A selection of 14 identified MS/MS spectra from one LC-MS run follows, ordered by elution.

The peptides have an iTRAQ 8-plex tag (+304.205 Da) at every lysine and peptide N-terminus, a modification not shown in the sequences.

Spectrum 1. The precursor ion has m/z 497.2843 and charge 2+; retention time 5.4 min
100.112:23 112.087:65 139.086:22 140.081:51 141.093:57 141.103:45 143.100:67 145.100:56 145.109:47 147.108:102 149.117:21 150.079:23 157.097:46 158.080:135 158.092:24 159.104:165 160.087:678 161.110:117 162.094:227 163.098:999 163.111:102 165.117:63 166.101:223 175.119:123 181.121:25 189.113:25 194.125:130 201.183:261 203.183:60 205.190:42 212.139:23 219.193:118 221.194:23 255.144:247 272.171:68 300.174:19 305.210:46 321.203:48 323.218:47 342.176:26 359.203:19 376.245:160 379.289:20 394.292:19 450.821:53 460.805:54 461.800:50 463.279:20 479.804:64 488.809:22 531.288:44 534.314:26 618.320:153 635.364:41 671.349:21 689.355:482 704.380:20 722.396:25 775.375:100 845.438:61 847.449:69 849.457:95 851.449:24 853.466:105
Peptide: ASATSPR
Assignment confidence: 99%
PTMs: only the fixed ones
Theoretical neutral mass: 992.5558 Da
Mass error: -1.7 ppm
Matched intensity: 17%
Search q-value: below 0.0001
Stretches of unproven order: none
Assignments: 255.144 = y2-NH3; 376.245 = b1; 618.320 = y6; 175.119 = y1; 272.171 = y2; 112.087 = imm R-NH3; 305.210 = cleaved tag; 531.288 = y5; 635.364 = b4; 534.314 = b3; 342.176 = y3-NH3; 722.396 = b5; 158.092 = y1-NH3; 704.380 = b5-H2O; 463.279 = b2; 359.203 = y3

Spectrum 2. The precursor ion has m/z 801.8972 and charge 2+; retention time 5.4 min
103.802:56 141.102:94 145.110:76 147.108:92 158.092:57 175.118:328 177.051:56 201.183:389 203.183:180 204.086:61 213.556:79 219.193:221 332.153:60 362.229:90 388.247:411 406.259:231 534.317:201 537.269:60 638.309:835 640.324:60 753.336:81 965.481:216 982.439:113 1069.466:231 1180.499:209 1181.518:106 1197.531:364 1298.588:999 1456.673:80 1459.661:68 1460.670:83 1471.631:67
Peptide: TQSTQDTTSSSR
Assignment confidence: 99%
PTMs: only the fixed ones
Theoretical neutral mass: 1601.7800 Da
Mass error: -0.1 ppm
Matched intensity: 47%
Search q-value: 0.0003
Stretches of unproven order: T4-Q5, T7-S11
Assignments: 638.309 = y6; 1197.531 = y11; 175.118 = y1; 1069.466 = y10; 406.259 = b1; 965.481 = b6; 1180.499 = y11-NH3; 534.317 = b2; 982.439 = y9; 753.336 = y7; 332.153 = y3-NH3; 158.092 = y1-NH3

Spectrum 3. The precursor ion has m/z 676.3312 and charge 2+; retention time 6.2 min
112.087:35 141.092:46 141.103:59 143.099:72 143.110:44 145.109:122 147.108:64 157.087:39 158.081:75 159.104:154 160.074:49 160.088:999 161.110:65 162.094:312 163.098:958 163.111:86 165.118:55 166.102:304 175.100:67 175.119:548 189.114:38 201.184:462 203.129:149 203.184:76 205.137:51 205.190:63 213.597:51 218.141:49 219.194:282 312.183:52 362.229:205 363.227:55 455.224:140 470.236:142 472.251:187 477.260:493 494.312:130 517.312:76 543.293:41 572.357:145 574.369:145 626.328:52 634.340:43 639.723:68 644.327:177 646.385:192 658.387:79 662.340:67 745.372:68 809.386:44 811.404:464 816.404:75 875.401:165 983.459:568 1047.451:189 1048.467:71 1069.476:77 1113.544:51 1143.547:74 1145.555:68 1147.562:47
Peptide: GDGQM[+15.9949]APAER
Assignment confidence: 99%
PTMs: oxidation on M5
Theoretical neutral mass: 1350.6505 Da
Mass error: -1.9 ppm
Matched intensity: 27%
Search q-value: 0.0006
Stretches of unproven order: G3-Q4, P7-E9
Assignments: 175.119 = y1; 477.260 = b2; 811.404 = y8-CH4SO; 362.229 = b1; 472.251 = y4; 644.327 = b4-H2O; 875.401 = y8; 455.224 = y4-NH3; 745.372 = b5-CH4SO; 662.340 = b4; 626.328 = y6-CH4SO; 1113.544 = b9-CH4SO; 543.293 = y5; 112.087 = imm R-NH3

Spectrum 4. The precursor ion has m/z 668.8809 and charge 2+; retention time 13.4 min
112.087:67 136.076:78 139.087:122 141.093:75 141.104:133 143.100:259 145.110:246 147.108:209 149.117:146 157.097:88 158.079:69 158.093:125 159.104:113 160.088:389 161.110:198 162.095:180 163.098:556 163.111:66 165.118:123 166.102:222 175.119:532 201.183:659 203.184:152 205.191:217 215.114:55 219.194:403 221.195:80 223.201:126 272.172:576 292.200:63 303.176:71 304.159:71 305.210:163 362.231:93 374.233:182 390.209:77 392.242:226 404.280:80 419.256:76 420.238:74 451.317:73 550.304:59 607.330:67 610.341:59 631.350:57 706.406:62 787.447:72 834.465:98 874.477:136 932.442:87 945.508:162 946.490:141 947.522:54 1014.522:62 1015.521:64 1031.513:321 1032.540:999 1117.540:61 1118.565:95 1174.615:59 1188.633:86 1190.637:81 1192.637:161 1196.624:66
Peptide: SASGVQLGTGR
Assignment confidence: 90%
PTMs: only the fixed ones
Theoretical neutral mass: 1335.7413 Da
Mass error: +4.4 ppm
Matched intensity: 18%
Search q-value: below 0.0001
Stretches of unproven order: G8-G10
Assignments: 175.119 = y1; 392.242 = b1; 305.210 = cleaved tag; 945.508 = y10; 874.477 = y9; 158.093 = y1-NH3; 834.465 = b6; 390.209 = y4; 787.447 = y8; 112.087 = imm R-NH3; 607.330 = b4; 706.406 = b5; 550.304 = b3; 631.350 = y6; 215.114 = y2-NH3

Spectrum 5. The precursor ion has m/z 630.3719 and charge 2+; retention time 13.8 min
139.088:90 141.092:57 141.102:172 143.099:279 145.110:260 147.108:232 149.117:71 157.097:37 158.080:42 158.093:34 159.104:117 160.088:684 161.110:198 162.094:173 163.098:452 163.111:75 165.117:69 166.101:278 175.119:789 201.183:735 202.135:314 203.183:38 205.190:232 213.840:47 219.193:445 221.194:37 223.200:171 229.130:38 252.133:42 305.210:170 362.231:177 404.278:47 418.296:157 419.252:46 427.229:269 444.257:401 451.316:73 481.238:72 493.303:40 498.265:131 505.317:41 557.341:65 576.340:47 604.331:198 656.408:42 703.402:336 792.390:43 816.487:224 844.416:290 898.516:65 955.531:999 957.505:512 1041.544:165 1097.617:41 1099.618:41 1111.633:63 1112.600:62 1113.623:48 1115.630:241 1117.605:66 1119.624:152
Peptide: GGGQVIPTAR
Assignment confidence: 99%
PTMs: only the fixed ones
Theoretical neutral mass: 1258.7300 Da
Mass error: -0.6 ppm
Matched intensity: 25%
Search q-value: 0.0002
Stretches of unproven order: G3-Q4, P7-A9
Assignments: 175.119 = y1; 444.257 = y4; 703.402 = b5; 427.229 = y4-NH3; 816.487 = b6; 604.331 = b4; 362.231 = b1; 305.210 = cleaved tag; 557.341 = y5; 898.516 = y9; 576.340 = a4; 419.252 = b2; 656.408 = y6; 229.130 = y2-NH3; 158.093 = y1-NH3

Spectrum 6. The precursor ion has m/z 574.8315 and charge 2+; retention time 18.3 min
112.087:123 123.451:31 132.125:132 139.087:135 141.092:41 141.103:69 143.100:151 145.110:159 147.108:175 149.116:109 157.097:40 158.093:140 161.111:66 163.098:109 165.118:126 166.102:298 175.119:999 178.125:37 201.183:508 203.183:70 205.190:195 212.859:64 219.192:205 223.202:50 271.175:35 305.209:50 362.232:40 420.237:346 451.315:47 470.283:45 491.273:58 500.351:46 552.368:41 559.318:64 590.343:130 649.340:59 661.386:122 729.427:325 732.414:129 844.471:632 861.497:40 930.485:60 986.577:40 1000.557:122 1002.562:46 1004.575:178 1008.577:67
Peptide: DAVAALER
Assignment confidence: 99%
PTMs: only the fixed ones
Theoretical neutral mass: 1147.6504 Da
Mass error: -1.7 ppm
Matched intensity: 37%
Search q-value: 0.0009
Stretches of unproven order: L6-E7
Assignments: 175.119 = y1; 420.237 = b1; 729.427 = y7; 158.093 = y1-NH3; 590.343 = b3; 732.414 = b5; 112.087 = imm R-NH3; 661.386 = b4; 559.318 = y5; 491.273 = b2; 305.209 = cleaved tag

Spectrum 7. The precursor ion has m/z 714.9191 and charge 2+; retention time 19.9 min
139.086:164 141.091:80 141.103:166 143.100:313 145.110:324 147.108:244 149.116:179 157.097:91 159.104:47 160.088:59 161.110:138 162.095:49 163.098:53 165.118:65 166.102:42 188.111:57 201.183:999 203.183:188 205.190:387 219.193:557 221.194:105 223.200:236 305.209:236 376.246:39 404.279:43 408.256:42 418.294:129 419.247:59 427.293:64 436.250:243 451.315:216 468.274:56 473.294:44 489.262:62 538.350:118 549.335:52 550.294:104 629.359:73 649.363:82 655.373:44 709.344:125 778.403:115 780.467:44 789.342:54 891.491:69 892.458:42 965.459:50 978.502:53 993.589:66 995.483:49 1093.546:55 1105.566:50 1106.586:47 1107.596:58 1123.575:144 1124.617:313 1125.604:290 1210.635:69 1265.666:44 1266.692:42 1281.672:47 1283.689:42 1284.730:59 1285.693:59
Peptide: MNVELSK
Assignment confidence: 90%
PTMs: only the fixed ones
Theoretical neutral mass: 1427.8268 Da
Mass error: -2.2 ppm
Matched intensity: 16%
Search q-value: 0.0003
Stretches of unproven order: none
Assignments: 436.250 = b1; 305.209 = cleaved tag; 451.315 = y1; 538.350 = y2; 778.403 = b4; 550.294 = b2; 649.363 = b3; 891.491 = b5; 993.589 = y6; 780.467 = y4; 408.256 = a1

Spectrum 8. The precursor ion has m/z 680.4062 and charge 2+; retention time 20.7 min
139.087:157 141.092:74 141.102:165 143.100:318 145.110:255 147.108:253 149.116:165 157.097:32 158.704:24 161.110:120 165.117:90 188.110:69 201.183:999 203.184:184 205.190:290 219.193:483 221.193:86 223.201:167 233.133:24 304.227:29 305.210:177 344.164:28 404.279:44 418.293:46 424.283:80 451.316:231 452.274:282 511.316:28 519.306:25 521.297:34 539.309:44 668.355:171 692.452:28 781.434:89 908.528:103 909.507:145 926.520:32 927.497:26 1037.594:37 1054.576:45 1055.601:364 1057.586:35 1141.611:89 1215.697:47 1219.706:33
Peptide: SEFLAGK
Assignment confidence: 85%
PTMs: only the fixed ones
Theoretical neutral mass: 1358.8019 Da
Mass error: -3.0 ppm
Matched intensity: 14%
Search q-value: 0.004
Stretches of unproven order: S1-E2, A5-G6
Assignments: 451.316 = y1; 305.210 = cleaved tag; 668.355 = b3; 909.507 = b6; 781.434 = b4; 521.297 = b2; 692.452 = y4

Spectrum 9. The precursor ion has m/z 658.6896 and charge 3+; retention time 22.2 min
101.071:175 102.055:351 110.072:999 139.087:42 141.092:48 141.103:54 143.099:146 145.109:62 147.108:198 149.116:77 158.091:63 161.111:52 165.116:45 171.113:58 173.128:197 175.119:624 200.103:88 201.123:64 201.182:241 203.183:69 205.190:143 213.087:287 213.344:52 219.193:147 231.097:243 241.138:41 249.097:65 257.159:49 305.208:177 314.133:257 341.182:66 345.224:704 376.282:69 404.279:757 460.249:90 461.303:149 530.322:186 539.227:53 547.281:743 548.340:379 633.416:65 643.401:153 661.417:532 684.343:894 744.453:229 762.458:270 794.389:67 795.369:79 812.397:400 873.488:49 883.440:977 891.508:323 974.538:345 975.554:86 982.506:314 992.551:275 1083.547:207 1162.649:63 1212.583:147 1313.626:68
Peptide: VGSLTETVAQHSDAVR
Assignment confidence: 99%
PTMs: only the fixed ones
Theoretical neutral mass: 1973.0485 Da
Mass error: -0.8 ppm
Matched intensity: 85%
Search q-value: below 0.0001
Stretches of unproven order: A14-V15
Assignments: 110.072 = imm H; 883.440 = y8; 684.343 = y6; 404.279 = b1; 547.281 = y5; 345.224 = y3; 175.119 = y1; 661.417 = b4; 812.397 = y7; 548.340 = b3; 102.055 = imm E; 974.538 = b7-H2O; 891.508 = b6; 982.506 = y9; 213.087 = int. TE-H2O; 992.551 = b7; 762.458 = b5; 231.097 = int. TE; 744.453 = b5-H2O; 1083.547 = y10; 173.128 = int. SL-CO; 530.322 = b3-H2O; 101.071 = imm Q; 643.401 = b4-H2O; 461.303 = b2; 1212.583 = y11; 460.249 = y4; 200.103 = int. AQ; 795.369 = y7-NH3; 376.282 = a1; 1313.626 = y12; 794.389 = y7-H2O; 633.416 = a4; 201.123 = int. SL; 1162.649 = b9; 158.091 = y1-NH3; 171.113 = int. VA; 257.159 = y2-NH3; 873.488 = b6-H2O

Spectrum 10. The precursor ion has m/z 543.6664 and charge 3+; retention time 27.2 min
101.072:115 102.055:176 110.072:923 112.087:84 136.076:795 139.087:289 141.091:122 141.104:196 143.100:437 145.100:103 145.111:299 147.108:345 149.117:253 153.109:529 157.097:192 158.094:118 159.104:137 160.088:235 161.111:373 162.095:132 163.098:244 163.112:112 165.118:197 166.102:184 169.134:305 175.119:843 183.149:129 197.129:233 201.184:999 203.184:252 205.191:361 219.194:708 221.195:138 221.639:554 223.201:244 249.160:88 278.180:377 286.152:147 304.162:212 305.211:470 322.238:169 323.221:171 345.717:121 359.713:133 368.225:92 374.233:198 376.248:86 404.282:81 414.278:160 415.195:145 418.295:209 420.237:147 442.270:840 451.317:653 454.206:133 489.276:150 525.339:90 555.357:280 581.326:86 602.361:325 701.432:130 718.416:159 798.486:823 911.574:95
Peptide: HLYLPVLSQVR
Assignment confidence: 99%
PTMs: only the fixed ones
Theoretical neutral mass: 1627.9717 Da
Mass error: +3.5 ppm
Matched intensity: 41%
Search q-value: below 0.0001
Stretches of unproven order: S8-V10
Assignments: 110.072 = imm H; 175.119 = y1; 442.270 = b1; 798.486 = y7; 136.076 = imm Y; 221.639 = b1²⁺; 305.211 = cleaved tag; 278.180 = b2²⁺; 602.361 = y5; 555.357 = b2; 414.278 = a1; 718.416 = b3; 489.276 = y4; 359.713 = b3²⁺; 701.432 = y6; 158.094 = y1-NH3; 101.072 = imm Q; 911.574 = y8; 112.087 = imm R-NH3

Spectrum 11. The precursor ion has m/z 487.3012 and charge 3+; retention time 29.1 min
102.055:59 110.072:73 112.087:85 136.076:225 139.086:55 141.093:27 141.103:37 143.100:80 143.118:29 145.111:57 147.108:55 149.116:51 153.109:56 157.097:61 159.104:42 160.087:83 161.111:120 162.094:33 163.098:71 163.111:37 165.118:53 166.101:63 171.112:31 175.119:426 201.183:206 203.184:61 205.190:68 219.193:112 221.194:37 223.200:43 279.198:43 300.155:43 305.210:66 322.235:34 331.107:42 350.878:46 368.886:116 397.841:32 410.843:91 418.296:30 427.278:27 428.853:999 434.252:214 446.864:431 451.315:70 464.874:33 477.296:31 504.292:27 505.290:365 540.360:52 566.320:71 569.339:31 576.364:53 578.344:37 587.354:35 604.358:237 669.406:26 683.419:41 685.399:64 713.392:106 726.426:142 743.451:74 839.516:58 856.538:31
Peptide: EAVLGELLRR
Assignment confidence: 99%
PTMs: only the fixed ones
Theoretical neutral mass: 1458.8825 Da
Mass error: -0.5 ppm
Matched intensity: 33%
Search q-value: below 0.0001
Stretches of unproven order: G5-E6, L7-R9
Assignments: 175.119 = y1; 505.290 = b2; 604.358 = b3; 434.252 = b1; 726.426 = y6-NH3; 112.087 = imm R-NH3; 743.451 = y6; 305.210 = cleaved tag; 102.055 = imm E; 839.516 = y7-NH3; 576.364 = a3; 540.360 = y4-NH3; 300.155 = int. LGE; 279.198 = y4²⁺; 477.296 = a2; 856.538 = y7; 427.278 = y3-NH3; 669.406 = y5-NH3

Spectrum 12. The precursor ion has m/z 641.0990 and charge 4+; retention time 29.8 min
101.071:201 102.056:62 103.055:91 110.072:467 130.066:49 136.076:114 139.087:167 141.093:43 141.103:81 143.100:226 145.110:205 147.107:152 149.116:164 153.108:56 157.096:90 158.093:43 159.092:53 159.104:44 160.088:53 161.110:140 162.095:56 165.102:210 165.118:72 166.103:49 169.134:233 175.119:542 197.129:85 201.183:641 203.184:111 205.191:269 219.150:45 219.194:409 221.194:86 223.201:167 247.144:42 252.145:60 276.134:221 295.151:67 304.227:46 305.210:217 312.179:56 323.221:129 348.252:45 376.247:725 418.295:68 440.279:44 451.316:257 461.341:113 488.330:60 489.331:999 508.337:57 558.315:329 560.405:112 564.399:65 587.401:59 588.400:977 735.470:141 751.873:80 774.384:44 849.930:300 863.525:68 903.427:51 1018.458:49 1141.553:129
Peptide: ALVFQPVSQLRDETDFVHR
Assignment confidence: 99%
PTMs: only the fixed ones
Theoretical neutral mass: 2560.3705 Da
Mass error: -1.4 ppm
Matched intensity: 57%
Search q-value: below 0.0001
Stretches of unproven order: P6-V7, S8-R11, T14-D15, F16-V17
Assignments: 489.331 = b2; 588.400 = b3; 376.247 = b1; 175.119 = y1; 110.072 = imm H; 558.315 = y4; 849.930 = y14²⁺; 169.134 = int. PV-CO; 276.134 = int. FQ; 305.210 = cleaved tag; 101.071 = imm Q; 735.470 = b4; 461.341 = a2; 560.405 = a3; 197.129 = int. PV; 751.873 = y12²⁺; 863.525 = b5; 295.151 = y2-NH3; 102.056 = imm E; 312.179 = y2; 903.427 = y7; 1018.458 = y8; 348.252 = a1; 219.150 = int. VF-CO; 774.384 = y6; 158.093 = y1-NH3; 247.144 = int. VF

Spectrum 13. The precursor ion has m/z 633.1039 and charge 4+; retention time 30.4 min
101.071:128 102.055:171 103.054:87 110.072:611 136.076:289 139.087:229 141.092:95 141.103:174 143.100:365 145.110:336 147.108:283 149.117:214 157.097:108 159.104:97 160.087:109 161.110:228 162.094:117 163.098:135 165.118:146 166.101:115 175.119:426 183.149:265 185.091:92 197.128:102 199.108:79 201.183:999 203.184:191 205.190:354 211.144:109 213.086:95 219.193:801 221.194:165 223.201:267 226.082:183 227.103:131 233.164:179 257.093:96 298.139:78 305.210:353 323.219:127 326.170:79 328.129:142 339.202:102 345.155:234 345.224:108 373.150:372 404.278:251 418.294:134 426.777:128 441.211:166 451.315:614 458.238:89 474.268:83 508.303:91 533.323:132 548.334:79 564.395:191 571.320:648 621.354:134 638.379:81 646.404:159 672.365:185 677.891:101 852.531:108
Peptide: KDYPELFENLTPEAVR
Assignment confidence: 90%
PTMs: only the fixed ones
Theoretical neutral mass: 2528.3736 Da
Mass error: +5.1 ppm
Matched intensity: 21%
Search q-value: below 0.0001
Stretches of unproven order: K1-D2, P4-E5, F7-L10, A14-V15
Assignments: 571.320 = y5; 175.119 = y1; 305.210 = cleaved tag; 136.076 = imm Y; 672.365 = y6; 102.055 = imm E; 621.354 = b5²⁺; 426.777 = b2²⁺; 345.224 = y3; 852.531 = b2; 677.891 = b6²⁺; 508.303 = b3²⁺; 474.268 = y4

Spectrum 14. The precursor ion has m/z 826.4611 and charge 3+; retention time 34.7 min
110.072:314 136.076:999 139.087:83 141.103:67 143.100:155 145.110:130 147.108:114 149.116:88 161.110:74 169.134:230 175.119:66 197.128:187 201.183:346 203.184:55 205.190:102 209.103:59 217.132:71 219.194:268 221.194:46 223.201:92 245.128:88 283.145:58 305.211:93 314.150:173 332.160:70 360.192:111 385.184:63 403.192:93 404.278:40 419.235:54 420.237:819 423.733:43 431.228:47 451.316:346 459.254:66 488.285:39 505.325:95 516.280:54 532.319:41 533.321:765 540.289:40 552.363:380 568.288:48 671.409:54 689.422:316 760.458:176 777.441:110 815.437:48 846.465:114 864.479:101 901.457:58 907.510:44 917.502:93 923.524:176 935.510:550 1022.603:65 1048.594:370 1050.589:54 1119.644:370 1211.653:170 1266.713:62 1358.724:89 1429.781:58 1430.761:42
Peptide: DIPFSAIYFPVYAHTK
Assignment confidence: 99%
PTMs: only the fixed ones
Theoretical neutral mass: 2476.3616 Da
Mass error: -0.0 ppm
Matched intensity: 76%
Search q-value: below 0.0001
Stretches of unproven order: P3-F4, P10-V11
Assignments: 136.076 = imm Y; 420.237 = b1; 533.321 = b2; 935.510 = b6; 552.363 = y2; 1048.594 = b7; 1119.644 = y7; 451.316 = y1; 689.422 = y3; 110.072 = imm H; 169.134 = int. PV-CO; 197.128 = int. PV; 760.458 = y4; 923.524 = y5; 314.150 = int. PFS-H2O; 1211.653 = b8; 846.465 = b5-H2O; 360.192 = int. PVY; 777.441 = b4; 864.479 = b5; 505.325 = a2; 917.502 = b6-H2O; 305.211 = cleaved tag; 1358.724 = b9; 245.128 = int. PF; 217.132 = int. PF-CO; 332.160 = int. PFS; 1266.713 = y8; 209.103 = int. AH; 1429.781 = y9; 516.280 = int. PFSAI; 671.409 = y3-H2O; 568.288 = int. PVYAH; 431.228 = int. PVYA; 907.510 = a6

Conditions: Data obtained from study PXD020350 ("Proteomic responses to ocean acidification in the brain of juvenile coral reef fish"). Species sampled: Acanthochromis polyacanthus. The study examines how elevated CO2 (short-term, long-term developmental and inter-generational exposure) affects the brain proteome of 5-week-old juvenile spiny damselfish whose parents were either behaviourally sensitive or tolerant to elevated CO2. Pools of three brains per treatment and parental phenotype were labelled with iTRAQ 8-plex, giving two experiments (two family lines) each mixing four CO2 treatments for two parental phenotypes. Sample details: material: whole brain; time: juvenile, 5 weeks old; extract: protein, tryptic peptides, SCX fractionated; mixed channels: control and elevated CO2 (short-term, long-term, inter-generational) for sensitive and tolerant parental phenotypes. Protein digestion was performed with trypsin. MS instrument: Q Exactive HF.